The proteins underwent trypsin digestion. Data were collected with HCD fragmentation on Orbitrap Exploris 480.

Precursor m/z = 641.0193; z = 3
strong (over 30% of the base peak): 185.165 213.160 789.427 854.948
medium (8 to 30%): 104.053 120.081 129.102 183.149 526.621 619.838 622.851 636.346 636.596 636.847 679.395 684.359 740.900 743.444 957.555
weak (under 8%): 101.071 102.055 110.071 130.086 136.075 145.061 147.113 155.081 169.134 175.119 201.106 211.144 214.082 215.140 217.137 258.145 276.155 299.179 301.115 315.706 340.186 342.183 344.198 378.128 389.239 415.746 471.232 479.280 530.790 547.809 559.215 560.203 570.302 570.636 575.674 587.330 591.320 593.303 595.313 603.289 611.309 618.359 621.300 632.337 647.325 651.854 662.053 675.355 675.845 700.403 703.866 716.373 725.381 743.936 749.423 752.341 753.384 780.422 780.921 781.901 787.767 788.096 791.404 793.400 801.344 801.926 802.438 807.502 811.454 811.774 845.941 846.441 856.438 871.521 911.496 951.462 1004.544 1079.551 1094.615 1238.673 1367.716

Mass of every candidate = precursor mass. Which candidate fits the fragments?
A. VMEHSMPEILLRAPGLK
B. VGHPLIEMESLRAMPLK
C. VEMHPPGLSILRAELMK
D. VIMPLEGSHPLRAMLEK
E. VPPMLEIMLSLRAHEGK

Answer: D, VIMPLEGSHPLRAMLEK.

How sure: 99%
Fragment annotation: [(147.113, "y1 +K"), (276.155, "y2 +E"), (389.239, "y3 +L"), (591.320, "y5 +AM"), (957.555, "y8 +PLR"), (479.280, "y8(2+)"), (1094.615, "y9 +H"), (547.809, "y9(2+)"), (1238.673, "y11 +GS"), (619.838, "y11(2+)"), (1367.716, "y12 +E"), (684.359, "y12(2+)"), (740.900, "y13(2+) +L"), (789.427, "y14(2+) +P"), (526.621, "y14(3+)"), (854.948, "y15(2+) +M"), (570.302, "y15(3+)"), (911.496, "y16(2+) +I"), (213.160, "b2 +VI"), (344.198, "b3 +M"), (129.102, "y1-H2O"), (130.086, "y1-NH3"), (258.145, "y2-H2O"), (675.355, "y12-H2O(2+)"), (675.845, "y12-NH3(2+)"), (780.422, "y14-H2O(2+)"), (780.921, "y14-NH3(2+)"), (845.941, "y15-H2O(2+)"), (846.441, "y15-NH3(2+)"), (185.165, "a2"), (145.061, "int GS"), (183.149, "int PL-CO"), (211.144, "int PL"), (340.186, "int PLE"), (342.183, "int IMP"), (621.300, "int PLEGSH"), (102.055, "E immonium"), (104.053, "M immonium"), (110.071, "H immonium"), (570.636, "y15(3+) 13C")]